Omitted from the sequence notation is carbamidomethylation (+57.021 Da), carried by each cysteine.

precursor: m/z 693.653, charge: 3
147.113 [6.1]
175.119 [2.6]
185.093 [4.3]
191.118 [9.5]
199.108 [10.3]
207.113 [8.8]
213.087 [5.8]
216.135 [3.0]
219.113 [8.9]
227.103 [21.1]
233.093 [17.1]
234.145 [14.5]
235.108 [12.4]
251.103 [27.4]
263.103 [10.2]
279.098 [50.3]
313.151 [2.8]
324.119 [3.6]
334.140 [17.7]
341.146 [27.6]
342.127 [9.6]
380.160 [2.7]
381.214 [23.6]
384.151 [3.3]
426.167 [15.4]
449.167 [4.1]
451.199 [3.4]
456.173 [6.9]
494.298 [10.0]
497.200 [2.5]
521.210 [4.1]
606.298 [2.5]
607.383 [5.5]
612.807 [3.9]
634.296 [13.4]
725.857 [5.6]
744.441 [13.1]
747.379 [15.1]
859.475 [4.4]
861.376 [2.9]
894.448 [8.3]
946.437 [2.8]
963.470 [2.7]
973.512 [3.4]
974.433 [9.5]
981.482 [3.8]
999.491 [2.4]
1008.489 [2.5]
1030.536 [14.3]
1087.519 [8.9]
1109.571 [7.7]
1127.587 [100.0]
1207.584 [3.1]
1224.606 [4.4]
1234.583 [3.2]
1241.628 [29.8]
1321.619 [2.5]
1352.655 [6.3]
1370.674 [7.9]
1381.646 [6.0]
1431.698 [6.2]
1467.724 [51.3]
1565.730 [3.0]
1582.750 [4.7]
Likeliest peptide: YDFADPENPGNDHLIFSK (very high)
Cleavages seen: 16 of 17
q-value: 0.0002
Neutral mass: 2077.937 Da
Order not fixed by the main ion series: Y1-D2
Fragment ions: {"1127.59": "y10", "1467.72": "y13", "279.10": "b2", "1241.63": "y11", "341.15": "int PEN", "251.10": "a2", "381.21": "y3", "227.10": "int PE", "334.14": "int DFA", "426.17": "b3", "234.15": "y2", "1030.54": "y9", "634.30": "int PGNDHL", "744.44": "y6", "235.11": "int FS", "199.11": "int PE-CO", "263.10": "int DF", "494.30": "y4", "191.12": "int FA-CO", "219.11": "int FA", "207.11": "int FS-CO", "1370.67": "y12", "1109.57": "y10-H2O", "456.17": "int DPEN", "1352.66": "y12-H2O", "147.11": "y1", "213.09": "int DP", "725.86": "y13-NH3++", "607.38": "y5", "1582.75": "y14", "859.48": "y7", "1224.61": "y11-NH3", "185.09": "int DP-CO", "521.21": "int PGNDH", "449.17": "int DFAD", "612.81": "y11-NH3++", "973.51": "y8", "384.15": "int PGND", "1565.73": "y14-NH3", "216.14": "y2-H2O", "497.20": "b4"}

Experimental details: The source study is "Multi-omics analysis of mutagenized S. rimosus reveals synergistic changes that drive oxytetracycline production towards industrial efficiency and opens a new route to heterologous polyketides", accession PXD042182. Taxon: Streptomyces rimosus subsp. rimosus. Experimental condition: material: cells. Protein digestion was performed with trypsin. Acquisition was done on Q Exactive HF. The software merged each recognised isotope cluster into one peak at charge 1.